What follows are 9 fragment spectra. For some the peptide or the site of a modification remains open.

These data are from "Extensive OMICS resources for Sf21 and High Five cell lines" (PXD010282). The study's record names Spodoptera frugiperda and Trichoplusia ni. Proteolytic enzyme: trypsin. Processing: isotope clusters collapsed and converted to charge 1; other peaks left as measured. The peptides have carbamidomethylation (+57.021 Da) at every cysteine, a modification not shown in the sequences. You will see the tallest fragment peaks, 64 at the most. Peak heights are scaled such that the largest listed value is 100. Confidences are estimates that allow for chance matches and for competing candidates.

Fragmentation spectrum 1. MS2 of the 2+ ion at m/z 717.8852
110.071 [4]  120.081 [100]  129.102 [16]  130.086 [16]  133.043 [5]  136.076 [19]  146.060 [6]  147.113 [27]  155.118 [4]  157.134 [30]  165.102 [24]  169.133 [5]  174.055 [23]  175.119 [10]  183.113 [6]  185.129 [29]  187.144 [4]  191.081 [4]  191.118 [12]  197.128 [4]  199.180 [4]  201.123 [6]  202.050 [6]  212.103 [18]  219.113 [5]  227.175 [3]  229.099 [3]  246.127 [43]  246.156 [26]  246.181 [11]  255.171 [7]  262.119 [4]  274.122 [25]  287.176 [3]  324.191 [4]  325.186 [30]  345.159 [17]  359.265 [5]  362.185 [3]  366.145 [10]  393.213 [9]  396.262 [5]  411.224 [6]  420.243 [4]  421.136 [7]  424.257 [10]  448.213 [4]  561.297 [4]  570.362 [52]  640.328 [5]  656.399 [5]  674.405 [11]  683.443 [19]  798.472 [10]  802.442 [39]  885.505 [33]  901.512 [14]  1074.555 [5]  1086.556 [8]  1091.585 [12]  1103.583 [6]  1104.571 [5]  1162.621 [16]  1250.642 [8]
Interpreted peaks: {"y1 +R": 175.12, "y2 +A": 246.16, "y4 +SD": 448.21, "y5 +L": 561.30, "y8 +GAL": 802.44, "y9 +V": 901.51, "b2 +CL": 274.12, "b3 +A": 345.16, "y8-NH3++": 393.21, "a1": 133.04, "a2": 246.13}
Candidate sequences:
#1 CLAWVGALLSDAR via the M+3 peak	90%
Protein: Protein purity of essence isoform X1 (LOC118262946, A0A9R0DUV4); Position in protein: 454-466; Residues whose order the peaks leave open: C1-L2, G6-L8, S10-D11

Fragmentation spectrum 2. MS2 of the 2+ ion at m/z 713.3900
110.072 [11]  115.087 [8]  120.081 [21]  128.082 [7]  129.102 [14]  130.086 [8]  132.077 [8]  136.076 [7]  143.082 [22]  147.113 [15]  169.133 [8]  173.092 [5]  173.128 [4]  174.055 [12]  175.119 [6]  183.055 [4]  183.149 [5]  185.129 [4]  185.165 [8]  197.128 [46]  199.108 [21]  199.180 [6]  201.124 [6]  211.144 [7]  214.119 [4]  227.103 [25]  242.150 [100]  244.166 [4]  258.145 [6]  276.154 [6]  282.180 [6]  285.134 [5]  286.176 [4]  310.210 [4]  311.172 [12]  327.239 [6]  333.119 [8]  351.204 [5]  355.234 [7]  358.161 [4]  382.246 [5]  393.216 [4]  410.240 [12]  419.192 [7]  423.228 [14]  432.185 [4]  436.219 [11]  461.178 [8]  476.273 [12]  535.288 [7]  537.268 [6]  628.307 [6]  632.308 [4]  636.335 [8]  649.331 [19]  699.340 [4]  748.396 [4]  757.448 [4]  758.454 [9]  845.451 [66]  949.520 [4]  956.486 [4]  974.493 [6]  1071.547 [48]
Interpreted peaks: {"y1 +K": 147.11, "y3 +W[+31.9898]A": 436.22, "y4 +V": 535.29, "y5 +N": 649.33, "y6 +V": 748.40, "y7 +P": 845.45, "y7++": 423.23, "y8 +E": 974.49, "y9 +P": 1071.55, "b2 +AA": 143.08, "b3 +V": 242.15, "b4 +L": 355.23, "y1-H2O": 129.10, "y1-NH3": 130.09, "y2-NH3": 201.12, "y3-NH3": 419.19, "y5-NH3": 632.31, "y8-H2O": 956.49, "a2": 115.09, "a4": 327.24, "internal-PV-CO": 169.13, "internal-LP-CO": 183.15, "internal-PV": 197.13, "internal-PE-CO": 199.11, "internal-LP": 211.14, "internal-VN": 214.12, "internal-PE": 227.10, "internal-VLP": 310.21, "internal-PVN": 311.17, "internal-PVNV": 410.24, "internal-NVW[+31.9898]": 432.19, "internal-PEPVN": 537.27, "internal-PVNVW[+31.9898]": 628.31, "internal-PEPVNV": 636.34}
Candidate sequences:
#1 AAVLPEPVNVW[+31.9898]AK	90%
Residues whose order the peaks leave open: W11-A12

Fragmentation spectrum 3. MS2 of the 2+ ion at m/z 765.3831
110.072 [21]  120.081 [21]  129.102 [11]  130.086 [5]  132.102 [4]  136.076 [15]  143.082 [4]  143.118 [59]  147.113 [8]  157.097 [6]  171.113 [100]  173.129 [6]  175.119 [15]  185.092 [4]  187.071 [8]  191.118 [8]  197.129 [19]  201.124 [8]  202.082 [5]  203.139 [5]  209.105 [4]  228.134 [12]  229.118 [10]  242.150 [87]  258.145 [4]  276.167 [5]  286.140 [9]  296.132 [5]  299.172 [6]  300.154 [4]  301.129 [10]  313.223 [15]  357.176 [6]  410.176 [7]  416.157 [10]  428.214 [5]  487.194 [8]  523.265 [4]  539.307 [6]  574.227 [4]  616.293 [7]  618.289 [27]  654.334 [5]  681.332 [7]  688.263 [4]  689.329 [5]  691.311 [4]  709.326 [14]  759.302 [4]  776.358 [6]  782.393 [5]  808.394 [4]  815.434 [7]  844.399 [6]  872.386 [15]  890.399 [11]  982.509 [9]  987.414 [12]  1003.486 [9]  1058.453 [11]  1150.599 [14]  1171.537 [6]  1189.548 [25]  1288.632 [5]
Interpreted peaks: {"y1 +L": 132.10, "y2 +A": 203.14, "y5 +HYD": 618.29, "y6 +A": 689.33, "y7 +S": 776.36, "y8 +N": 890.40, "y9 +I": 1003.49, "y11 +GE": 1189.55, "b2 +VA": 171.11, "b3 +A": 242.15, "y3-H2O": 300.15, "y8-H2O": 872.39, "y11-H2O": 1171.54, "a2": 143.12, "internal-VG-CO": 129.10, "internal-AA": 143.08, "internal-VG": 157.10, "internal-GE": 187.07, "internal-NS": 202.08, "internal-AH": 209.11, "internal-IN": 228.13, "internal-VGE": 286.14, "internal-AAVG": 299.17, "internal-HY": 301.13, "internal-EIN": 357.18, "internal-NSAH": 410.18, "internal-HYD": 416.16, "internal-AHYD": 487.19, "imm H": 110.07, "imm Y": 136.08}
Candidate sequences:
#1 VAAVGEINSAHYDAL	99%
Residues whose order the peaks leave open: V1-A2, G5-E6, H11-D13

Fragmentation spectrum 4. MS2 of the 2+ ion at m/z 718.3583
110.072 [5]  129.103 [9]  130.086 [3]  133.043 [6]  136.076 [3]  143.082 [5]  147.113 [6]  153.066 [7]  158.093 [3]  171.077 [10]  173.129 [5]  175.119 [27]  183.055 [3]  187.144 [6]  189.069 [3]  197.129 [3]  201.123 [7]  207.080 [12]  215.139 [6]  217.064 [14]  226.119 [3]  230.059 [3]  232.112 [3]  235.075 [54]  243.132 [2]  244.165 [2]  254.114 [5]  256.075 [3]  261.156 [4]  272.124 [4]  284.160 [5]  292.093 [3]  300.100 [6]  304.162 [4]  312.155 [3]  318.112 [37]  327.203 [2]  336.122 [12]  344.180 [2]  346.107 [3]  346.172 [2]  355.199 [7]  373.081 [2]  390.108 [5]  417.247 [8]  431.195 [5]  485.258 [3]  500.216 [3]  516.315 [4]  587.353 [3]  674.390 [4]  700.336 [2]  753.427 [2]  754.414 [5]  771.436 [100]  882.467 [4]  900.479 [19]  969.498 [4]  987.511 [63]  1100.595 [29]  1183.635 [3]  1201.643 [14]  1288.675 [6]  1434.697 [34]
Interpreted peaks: {"y1 +R": 175.12, "y2 +E": 304.16, "y3 +I": 417.25, "y4 +V": 516.32, "y5 +A": 587.35, "y6 +S": 674.39, "y7 +P": 771.44, "y8 +E": 900.48, "y9 +S": 987.51, "y10 +L": 1100.60, "y11 +T": 1201.64, "y12 +S": 1288.68, "b2 +M[+15.9949]S": 235.08, "b3 +T": 336.12, "y1-NH3": 158.09, "y7-H2O": 753.43, "y7-NH3": 754.41, "y8-H2O": 882.47, "y9-H2O": 969.50, "y9-H2O++": 485.26, "y11-H2O": 1183.64, "b2-CH4SO": 171.08, "b2-H2O": 217.06, "b3-CH4SO": 272.12, "b3-H2O": 318.11, "b4-H2O": 431.20, "a2": 207.08, "internal-LS-CO": 173.13, "internal-TL-CO": 187.14, "internal-TL-H2O": 197.13, "internal-LS": 201.12, "internal-TL": 215.14, "internal-IE": 243.13, "internal-PSAV": 355.20}
Candidate sequences:
#1 M[+15.9949]STLSEPSAVIER	99%
Residues whose order the peaks leave open: none

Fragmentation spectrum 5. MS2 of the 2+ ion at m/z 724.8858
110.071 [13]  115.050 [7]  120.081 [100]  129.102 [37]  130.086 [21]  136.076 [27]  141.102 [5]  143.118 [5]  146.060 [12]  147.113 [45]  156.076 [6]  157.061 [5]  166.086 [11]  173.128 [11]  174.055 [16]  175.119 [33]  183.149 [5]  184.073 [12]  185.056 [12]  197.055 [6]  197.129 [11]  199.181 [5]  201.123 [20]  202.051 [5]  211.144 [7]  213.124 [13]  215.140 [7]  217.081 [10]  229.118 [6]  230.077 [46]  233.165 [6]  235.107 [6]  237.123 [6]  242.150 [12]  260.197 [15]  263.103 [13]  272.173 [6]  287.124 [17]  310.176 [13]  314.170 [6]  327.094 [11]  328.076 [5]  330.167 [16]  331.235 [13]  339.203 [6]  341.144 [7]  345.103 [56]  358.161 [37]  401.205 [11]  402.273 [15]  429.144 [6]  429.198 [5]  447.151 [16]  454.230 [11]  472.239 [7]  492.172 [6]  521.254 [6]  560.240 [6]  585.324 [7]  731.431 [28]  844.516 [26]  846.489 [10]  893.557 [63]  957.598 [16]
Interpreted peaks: {"y1 +K": 147.11, "y2 +L": 260.20, "y3 +A": 331.24, "y4 +A": 402.27, "y7 +SEI": 731.43, "y8 +I": 844.52, "y9 +L": 957.60, "b2 +NN[+0.9840]": 230.08, "b3 +D": 345.10, "b4 +F": 492.17, "y1-H2O": 129.10, "y1-NH3": 130.09, "b3-H2O": 327.09, "b3-NH3": 328.08, "internal-EIA": 314.17, "internal-ISE": 330.17, "internal-SEIA": 401.21, "imm F": 120.08}
Candidate sequences:
#1 NN[+0.9840]DFLISEIAALK	70%
#2 N[+0.9840]NDFLISEIAALK	30%
Too few site-determining ions to place the modification firmly.

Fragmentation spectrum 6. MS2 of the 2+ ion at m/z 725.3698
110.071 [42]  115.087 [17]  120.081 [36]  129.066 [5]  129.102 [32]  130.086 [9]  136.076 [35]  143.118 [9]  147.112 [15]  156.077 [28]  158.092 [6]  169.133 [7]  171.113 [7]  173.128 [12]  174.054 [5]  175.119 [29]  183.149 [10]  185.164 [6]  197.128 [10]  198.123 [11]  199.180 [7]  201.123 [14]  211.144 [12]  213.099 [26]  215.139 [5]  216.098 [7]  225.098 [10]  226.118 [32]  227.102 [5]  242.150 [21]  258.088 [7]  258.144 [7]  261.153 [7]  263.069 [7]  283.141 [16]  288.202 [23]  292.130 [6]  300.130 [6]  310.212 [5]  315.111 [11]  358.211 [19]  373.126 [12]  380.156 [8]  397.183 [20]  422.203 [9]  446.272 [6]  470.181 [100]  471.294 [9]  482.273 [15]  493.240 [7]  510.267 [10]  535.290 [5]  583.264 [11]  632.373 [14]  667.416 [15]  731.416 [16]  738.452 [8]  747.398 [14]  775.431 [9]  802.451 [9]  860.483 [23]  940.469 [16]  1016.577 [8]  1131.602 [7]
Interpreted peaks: {"y1 +R": 175.12, "y6": 632.37, "y7 +D": 747.40, "y8 +I": 860.48, "y10 +GV": 1016.58, "y11 +D": 1131.60, "b2 +GL": 171.11, "y1-NH3": 158.09, "y3-NH3": 358.21, "a2": 143.12}
Candidate sequences:
#1 GLM[+15.9949]DGVIDLSGISR via the M+1 peak	85%
#2 something else	15%
Residues whose order the peaks leave open: G1-L2, G5-V6, L9-S13

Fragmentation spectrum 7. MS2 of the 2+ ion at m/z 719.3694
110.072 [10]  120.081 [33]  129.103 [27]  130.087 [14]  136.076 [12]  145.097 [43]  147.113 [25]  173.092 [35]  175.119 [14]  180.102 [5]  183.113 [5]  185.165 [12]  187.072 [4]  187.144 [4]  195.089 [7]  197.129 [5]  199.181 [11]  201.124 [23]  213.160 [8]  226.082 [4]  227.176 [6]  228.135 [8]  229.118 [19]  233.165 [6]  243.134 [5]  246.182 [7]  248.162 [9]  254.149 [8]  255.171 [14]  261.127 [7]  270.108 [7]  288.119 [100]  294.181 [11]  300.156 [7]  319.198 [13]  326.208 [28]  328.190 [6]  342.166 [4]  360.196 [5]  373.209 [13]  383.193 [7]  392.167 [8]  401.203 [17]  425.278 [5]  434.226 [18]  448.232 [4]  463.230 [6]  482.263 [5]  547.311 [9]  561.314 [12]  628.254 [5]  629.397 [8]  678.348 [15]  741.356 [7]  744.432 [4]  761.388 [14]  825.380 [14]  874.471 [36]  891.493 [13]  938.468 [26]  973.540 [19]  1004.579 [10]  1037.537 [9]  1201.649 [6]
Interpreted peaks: {"y1 +K": 147.11, "y2 +T": 248.16, "y3 +A": 319.20, "y4 +D": 434.23, "y5 +L": 547.31, "y6 +M": 678.35, "y7 +M[+15.9949]": 825.38, "y8 +L": 938.47, "y9 +V": 1037.54, "b2 +TA": 173.09, "b3 +D": 288.12, "b4 +L": 401.20, "y1-H2O": 129.10, "y1-NH3": 130.09, "y7-CH4SO": 761.39, "y8-CH4SO": 874.47, "y9-CH4SO": 973.54, "y11-CH4SO": 1201.65, "b3-H2O": 270.11, "b4-H2O": 383.19, "b5-H2O": 482.26, "a2": 145.10, "a4": 373.21, "internal-LV-CO": 185.17, "internal-AD": 187.07, "internal-DL-CO": 201.12, "internal-LV": 213.16, "internal-DL": 229.12, "internal-LM[+15.9949]": 261.13, "internal-ADL": 300.16, "internal-VLM[+15.9949]": 360.20, "internal-LM[+15.9949]M": 392.17}
Candidate sequences:
#1 TADLVLM[+15.9949]MLDATK	95%
Residues whose order the peaks leave open: T1-A2

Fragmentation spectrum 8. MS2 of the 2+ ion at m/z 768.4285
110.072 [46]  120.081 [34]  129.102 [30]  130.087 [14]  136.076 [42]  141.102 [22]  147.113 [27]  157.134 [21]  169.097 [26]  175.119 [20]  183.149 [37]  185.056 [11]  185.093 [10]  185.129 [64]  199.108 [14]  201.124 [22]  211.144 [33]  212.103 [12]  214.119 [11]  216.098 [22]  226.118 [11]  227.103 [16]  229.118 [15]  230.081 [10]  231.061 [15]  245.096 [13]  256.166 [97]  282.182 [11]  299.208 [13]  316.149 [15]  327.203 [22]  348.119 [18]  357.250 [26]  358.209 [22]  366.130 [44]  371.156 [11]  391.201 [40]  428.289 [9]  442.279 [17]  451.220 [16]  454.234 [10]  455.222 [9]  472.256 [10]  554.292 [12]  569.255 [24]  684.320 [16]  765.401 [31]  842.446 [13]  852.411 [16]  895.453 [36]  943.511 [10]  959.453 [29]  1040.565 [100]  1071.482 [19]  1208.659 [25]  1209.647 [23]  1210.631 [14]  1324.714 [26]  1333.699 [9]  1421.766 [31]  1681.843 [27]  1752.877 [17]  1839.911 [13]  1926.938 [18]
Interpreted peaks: {"y1 +K": 147.11, "y3 +PL": 357.25, "y4 +A": 428.29, "y9": 943.51, "y9++": 472.26, "y10 +P": 1040.57, "y12 +PA": 1208.66, "y15 +AAA": 1421.77, "b2 +LA": 185.13, "b3 +A": 256.17, "b4 +A": 327.20, "y1-H2O": 129.10, "y1-NH3": 130.09, "y14-NH3": 1333.70, "a2": 157.13, "a4": 299.21, "internal-AAA": 214.12, "internal-LAP": 282.18, "internal-PTGD": 371.16}
Candidate sequences:
#1 LAAAPAPTGDELAPLK via the M+1 peak	99%
Residues whose order the peaks leave open: P5-A6, T8-L12, P14-L15

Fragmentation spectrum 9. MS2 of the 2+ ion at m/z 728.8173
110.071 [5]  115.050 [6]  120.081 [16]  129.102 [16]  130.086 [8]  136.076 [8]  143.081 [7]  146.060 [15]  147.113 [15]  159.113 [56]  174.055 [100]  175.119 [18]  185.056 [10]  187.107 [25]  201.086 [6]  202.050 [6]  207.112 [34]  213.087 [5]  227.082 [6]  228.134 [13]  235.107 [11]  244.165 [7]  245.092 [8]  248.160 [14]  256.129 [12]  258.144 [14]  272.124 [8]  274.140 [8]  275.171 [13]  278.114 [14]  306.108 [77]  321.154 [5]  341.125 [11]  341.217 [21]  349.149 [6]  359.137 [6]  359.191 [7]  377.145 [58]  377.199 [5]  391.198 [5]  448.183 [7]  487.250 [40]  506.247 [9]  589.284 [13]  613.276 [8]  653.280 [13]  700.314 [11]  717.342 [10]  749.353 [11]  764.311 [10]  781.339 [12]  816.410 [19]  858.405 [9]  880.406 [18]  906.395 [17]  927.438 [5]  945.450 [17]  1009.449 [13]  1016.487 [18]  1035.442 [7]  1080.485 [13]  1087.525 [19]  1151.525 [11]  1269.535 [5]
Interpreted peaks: {"y1 +K": 147.11, "y2 +T": 248.16, "y3 +E": 377.20, "y4 +E": 506.25, "y5 +M[+15.9949]": 653.28, "y6 +Q": 781.34, "y7 +V": 880.41, "y8 +E": 1009.45, "y9 +A": 1080.49, "y10 +A": 1151.53, "b2 +SW[+31.9898]": 306.11, "b3 +A": 377.15, "b4 +A": 448.18, "y1-H2O": 129.10, "y1-NH3": 130.09, "y3-H2O": 359.19, "y5-CH4SO": 589.28, "y6-CH4SO": 717.34, "y6-NH3": 764.31, "y7-CH4SO": 816.41, "y8-CH4SO": 945.45, "y9-CH4SO": 1016.49, "y10-CH4SO": 1087.53, "b3-H2O": 359.14, "a2": 278.11, "a3": 349.15, "internal-AAE": 272.12}
Candidate sequences:
#1 SW[+31.9898]AAEVQM[+15.9949]EETK	90%
Protein: Histone RNA hairpin-binding protein (LOC118268799, A0A2H1VLA4); Position in protein: 9-20; Residues whose order the peaks leave open: S1-W2